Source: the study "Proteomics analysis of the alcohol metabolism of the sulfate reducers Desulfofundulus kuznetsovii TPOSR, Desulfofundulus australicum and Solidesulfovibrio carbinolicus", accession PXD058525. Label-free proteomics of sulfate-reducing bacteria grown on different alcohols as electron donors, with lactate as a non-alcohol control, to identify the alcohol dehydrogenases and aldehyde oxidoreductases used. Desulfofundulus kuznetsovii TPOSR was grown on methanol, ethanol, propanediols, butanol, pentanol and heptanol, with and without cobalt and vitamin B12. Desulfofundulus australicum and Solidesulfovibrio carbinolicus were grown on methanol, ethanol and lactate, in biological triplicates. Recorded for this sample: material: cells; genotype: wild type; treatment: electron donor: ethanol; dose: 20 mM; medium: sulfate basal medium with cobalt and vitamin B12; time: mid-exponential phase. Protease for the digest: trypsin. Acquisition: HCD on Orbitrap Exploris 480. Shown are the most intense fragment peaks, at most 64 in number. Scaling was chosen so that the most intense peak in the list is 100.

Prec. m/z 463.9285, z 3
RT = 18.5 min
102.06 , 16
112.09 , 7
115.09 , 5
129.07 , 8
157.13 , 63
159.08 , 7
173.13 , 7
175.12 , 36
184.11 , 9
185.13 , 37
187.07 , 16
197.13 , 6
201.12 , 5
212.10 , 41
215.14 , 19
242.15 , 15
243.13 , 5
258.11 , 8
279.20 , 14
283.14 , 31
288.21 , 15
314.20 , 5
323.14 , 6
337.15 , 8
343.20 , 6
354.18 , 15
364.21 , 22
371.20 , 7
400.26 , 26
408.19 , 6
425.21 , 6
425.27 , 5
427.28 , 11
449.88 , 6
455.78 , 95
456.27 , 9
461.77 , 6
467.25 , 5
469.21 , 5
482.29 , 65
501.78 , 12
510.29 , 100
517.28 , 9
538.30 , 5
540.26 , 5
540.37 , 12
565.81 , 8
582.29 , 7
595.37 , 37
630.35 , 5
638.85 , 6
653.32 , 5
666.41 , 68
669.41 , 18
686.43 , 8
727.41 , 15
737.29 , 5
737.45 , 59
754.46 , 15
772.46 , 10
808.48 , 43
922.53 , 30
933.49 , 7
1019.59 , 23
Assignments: 175.12: y1 +R, 288.21: y2 +L, 482.29: y4 +GH, 595.37: y5 +I, 666.41: y6 +A, 737.45: y7 +A, 808.48: y8 +A, 922.53: y9 +N, 461.77: y9++, 1019.59: y10 +P, 510.29: y10++, 638.85: y13++ +AGE, 185.13: b2 +LA, 242.15: b3 +G, 371.20: b4 +E, 582.29: b6 +PN, 501.78: y10-NH3++, 565.81: y11-H2O++, 157.13: a2, 343.20: a4, 129.07: internal AG, 159.08: internal GE-CO, 184.11: internal PN-CO, 187.07: internal GE, 212.10: internal PN, 258.11: internal AGE, 283.14: internal PNA, 354.18: internal PNAA, 538.30: internal PNAAAI, 102.06: imm E, 112.09: imm R-NH3
Proposed sequence: LAGEPNAAAIGHLR (secure, 99%)
Mass error: +8.1 ppm | Matched intensity: 67% | Neutral mass: 1388.764 Da